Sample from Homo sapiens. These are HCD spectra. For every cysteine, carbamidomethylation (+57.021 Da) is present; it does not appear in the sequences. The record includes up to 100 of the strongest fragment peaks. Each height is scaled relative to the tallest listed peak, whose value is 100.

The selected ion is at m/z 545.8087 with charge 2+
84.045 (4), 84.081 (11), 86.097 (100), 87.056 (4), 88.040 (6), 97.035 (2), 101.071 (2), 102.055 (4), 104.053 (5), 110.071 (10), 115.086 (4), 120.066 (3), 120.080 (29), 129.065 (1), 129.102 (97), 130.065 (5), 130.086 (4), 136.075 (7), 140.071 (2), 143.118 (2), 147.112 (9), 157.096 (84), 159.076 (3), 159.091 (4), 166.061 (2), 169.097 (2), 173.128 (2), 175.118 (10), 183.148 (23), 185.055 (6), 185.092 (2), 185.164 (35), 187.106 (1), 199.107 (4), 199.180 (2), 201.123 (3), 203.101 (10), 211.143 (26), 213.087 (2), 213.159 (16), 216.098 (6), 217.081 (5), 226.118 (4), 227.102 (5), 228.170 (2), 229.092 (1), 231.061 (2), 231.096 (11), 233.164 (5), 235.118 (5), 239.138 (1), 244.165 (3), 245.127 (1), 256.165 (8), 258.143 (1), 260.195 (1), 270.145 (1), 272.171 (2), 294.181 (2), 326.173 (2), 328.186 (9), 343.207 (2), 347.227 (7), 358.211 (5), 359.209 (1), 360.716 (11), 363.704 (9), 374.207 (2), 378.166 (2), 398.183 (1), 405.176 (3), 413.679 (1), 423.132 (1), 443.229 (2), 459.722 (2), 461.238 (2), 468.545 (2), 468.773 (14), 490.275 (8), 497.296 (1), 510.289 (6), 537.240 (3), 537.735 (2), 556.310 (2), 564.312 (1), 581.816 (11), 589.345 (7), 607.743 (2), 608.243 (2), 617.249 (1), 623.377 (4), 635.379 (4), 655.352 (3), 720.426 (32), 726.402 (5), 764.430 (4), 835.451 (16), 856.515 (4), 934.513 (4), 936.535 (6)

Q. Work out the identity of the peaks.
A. {"84.081": "Imm-K-NH3", "86.097": "Imm-L/I", "88.040": "Imm-D", "129.102": "a1", "130.086": "y1-NH3", "136.075": "Imm-Y", "147.112": "y1", "157.096": "b1", "173.128": "internal SI-CO", "183.148": "internal PL-CO", "185.092": "internal DP-CO", "201.123": "internal SI", "211.143": "internal PL", "213.087": "internal DP", "228.170": "a2", "256.165": "b2", "260.195": "y2", "347.227": "y3", "360.716": "y6²⁺", "374.207": "internal PLY", "461.238": "internal PLYS", "510.289": "y4", "623.377": "y5", "720.426": "y6", "835.451": "y7", "934.513": "y8"}

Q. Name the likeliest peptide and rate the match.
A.
* (+43.01)-LVDPLYSIK | 99%

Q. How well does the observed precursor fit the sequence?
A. The calculated m/z is 545.8108, so the error is -3.8 ppm.

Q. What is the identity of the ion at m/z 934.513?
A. For m/z 934.513, the assignment is y8: the last 8 residues (VDPLYSIK), charge 1+.

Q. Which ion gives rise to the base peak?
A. The ion at m/z 86.097 is Imm-L/I, corresponding to the immonium ion of leucine or isoleucine.